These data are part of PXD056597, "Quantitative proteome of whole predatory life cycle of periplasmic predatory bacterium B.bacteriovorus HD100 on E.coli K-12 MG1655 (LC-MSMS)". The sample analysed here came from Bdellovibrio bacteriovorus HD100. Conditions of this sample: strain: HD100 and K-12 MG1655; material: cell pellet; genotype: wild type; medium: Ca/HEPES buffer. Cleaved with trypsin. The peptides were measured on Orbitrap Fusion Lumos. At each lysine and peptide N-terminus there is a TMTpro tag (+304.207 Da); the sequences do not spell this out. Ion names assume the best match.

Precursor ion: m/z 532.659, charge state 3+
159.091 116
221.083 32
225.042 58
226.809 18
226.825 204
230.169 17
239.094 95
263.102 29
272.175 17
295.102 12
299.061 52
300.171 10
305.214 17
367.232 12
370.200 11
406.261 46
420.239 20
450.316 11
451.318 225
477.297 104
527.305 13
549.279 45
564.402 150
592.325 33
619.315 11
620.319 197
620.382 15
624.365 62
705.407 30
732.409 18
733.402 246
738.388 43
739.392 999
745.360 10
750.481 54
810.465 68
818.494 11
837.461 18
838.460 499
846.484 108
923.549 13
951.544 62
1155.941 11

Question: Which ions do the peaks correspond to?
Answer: 451.318 (y1 +K), 564.402 (y2 +L), 750.481 (y3 +W), 420.239 (b1 +D), 549.279 (b2 +E), 620.319 (b3 +A), 733.402 (b4 +L), 846.484 (b5 +L), 367.232 (y3-NH3^2+), 592.325 (a3), 705.407 (a4), 818.494 (a5), 159.091 (immonium W), 305.214 (whole tag)

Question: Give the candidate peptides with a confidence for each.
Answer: DEALLWLK (confidence 0.99)

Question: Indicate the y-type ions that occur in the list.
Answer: y1, y2 and y3.